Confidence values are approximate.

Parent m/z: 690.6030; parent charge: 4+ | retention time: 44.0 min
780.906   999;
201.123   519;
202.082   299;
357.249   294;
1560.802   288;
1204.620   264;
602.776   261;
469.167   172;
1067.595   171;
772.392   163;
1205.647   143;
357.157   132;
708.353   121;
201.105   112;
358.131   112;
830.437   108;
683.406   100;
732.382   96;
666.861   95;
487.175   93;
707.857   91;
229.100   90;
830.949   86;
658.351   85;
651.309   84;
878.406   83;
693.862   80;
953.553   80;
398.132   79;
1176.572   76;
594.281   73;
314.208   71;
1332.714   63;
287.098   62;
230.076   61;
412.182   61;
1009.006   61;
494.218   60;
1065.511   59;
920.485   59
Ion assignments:
m/z 357.249: y3+ +PLK
m/z 683.406: y6+ +PTQ
m/z 953.553: y8+ +NR
m/z 1067.595: y9+ +N
m/z 1332.714: y11+ +QH
m/z 666.861: y11++
m/z 732.382: y12++ +M
m/z 1560.802: y13+ +P
m/z 780.906: y13++
m/z 830.437: y14++ +V
m/z 1009.006: y18++
m/z 201.123: b2+ +SL
m/z 314.208: b3+ +L
m/z 658.351: y11-NH3++
m/z 772.392: y13-NH3++
m/z 201.105: internal-PM-CO
m/z 202.082: internal-SN
m/z 229.100: internal-PM
m/z 230.076: internal-DN
m/z 287.098: internal-GDN
m/z 357.157: internal-PMQ
m/z 494.218: internal-PMQH
Candidate sequences:
1. SLLSNVEGDNAVPMQHNNRPTQPLK (confidence 90%)
Modified residues: none
Molecular formula: C116H191N37O39S
Monoisotopic mass: 2758.3821 Da
Error: +0.3 ppm
Matched intensity: 67%
Bonds covered: 11 of 24
Protein match: Carbonic anhydrase 1 (CA1, P00915)
Protein positions: 229-253
Taxon: Homo sapiens
Observed mass: 2758.383 Da
Order taken from the database: S1-L2, S4-E7, G8-A11, Q15-H16, N18-R19, P20-Q22, P23-K25

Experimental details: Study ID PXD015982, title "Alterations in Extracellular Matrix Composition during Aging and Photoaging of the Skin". This one is from Homo sapiens. The study examines how intrinsic aging and photoaging change the proteomic composition of the human dermal extracellular matrix. Skin from six donors in two groups (likely young and aged) was sampled at the hip, the inner arm (sun-protected) and the forearm (sun-exposed). Each sample was split into sequential cellular, soluble ECM and insoluble ECM fractions, which were analysed separately. Experimental condition: material: skin, hip; extract: cellular fraction (NaCl/CHAPS). Enzymatic digestion was performed using trypsin. Data acquired on LTQ Orbitrap Velos.